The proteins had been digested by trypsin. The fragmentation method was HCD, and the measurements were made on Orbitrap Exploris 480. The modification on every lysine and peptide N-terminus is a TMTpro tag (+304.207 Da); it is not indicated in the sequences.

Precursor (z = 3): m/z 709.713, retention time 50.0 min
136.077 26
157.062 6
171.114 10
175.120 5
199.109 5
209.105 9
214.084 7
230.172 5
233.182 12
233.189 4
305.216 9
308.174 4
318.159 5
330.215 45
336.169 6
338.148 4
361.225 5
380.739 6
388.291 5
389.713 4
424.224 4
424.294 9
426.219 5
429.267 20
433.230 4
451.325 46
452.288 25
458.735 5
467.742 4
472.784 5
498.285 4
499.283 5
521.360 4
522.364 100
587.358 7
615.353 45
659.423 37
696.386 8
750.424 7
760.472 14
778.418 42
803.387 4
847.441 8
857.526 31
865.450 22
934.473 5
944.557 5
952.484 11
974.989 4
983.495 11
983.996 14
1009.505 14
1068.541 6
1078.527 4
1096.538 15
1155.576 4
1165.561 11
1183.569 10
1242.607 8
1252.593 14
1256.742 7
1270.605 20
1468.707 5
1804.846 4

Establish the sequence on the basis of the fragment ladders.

Precursor m/z = 709.713, charge = 3+, neutral mass = 2126.117 Da.

With water plus a proton (19.018) as the starting point, the y ladder from the C-terminus reads:
y1 451.325: +432.307 = K(+304.21)
y2 522.364: +71.039 = A
y3 659.423: +137.059 = H
y4 760.472: +101.049 = T
y5 857.526: +97.054 = P
y6 944.557: +87.031 = S
What is left from the last y ion to MH+: 1182.57 = a gap, not read here

b fragments, read from the N-terminus, starting with one proton (1.007):
b1 452.288: +451.281 = F with the terminal +304.21
b2 615.353: +163.065 = Y
b3 778.418: +163.065 = Y
b4 865.450: +87.032 = S
b5 952.484: +87.034 = S
b6 1009.505: +57.021 = G
b7 1096.538: +87.033 = S
b8 1183.569: +87.031 = S
b9 1270.605: +87.036 = S
b11 1468.707: +198.102 = possibly P + T (order not shown)
MH+ - H2O - last b ion: 640.41 = a gap, not read here

FYYSSGSSSPTHAK matches; calculated mass 2126.093 Da.

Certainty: 0.99
Explained peaks: 451.325 -> y1, 522.364 -> y2, 659.423 -> y3, 330.215 -> y3++, 760.472 -> y4, 380.739 -> y4++, 857.526 -> y5, 429.267 -> y5++, 944.557 -> y6, 472.784 -> y6++, 452.288 -> b1, 615.353 -> b2, 778.418 -> b3, 865.450 -> b4, 952.484 -> b5, 1009.505 -> b6, 1096.538 -> b7, 1183.569 -> b8, 1270.605 -> b9, 1468.707 -> b11, 803.387 -> b12++, 847.441 -> b4-H2O, 934.473 -> b5-H2O, 1078.527 -> b7-H2O, 1165.561 -> b8-H2O, 1252.593 -> b9-H2O, 424.294 -> a1, 587.358 -> a2, 750.424 -> a3, 1068.541 -> a7, 1155.576 -> a8, 1242.607 -> a9, 171.114 -> internal PT-CO, 199.109 -> internal PT, 209.105 -> internal HA, 318.159 -> internal PTH-H2O, 336.169 -> internal PTH, 136.077 -> Imm-Y, 305.216 -> whole tag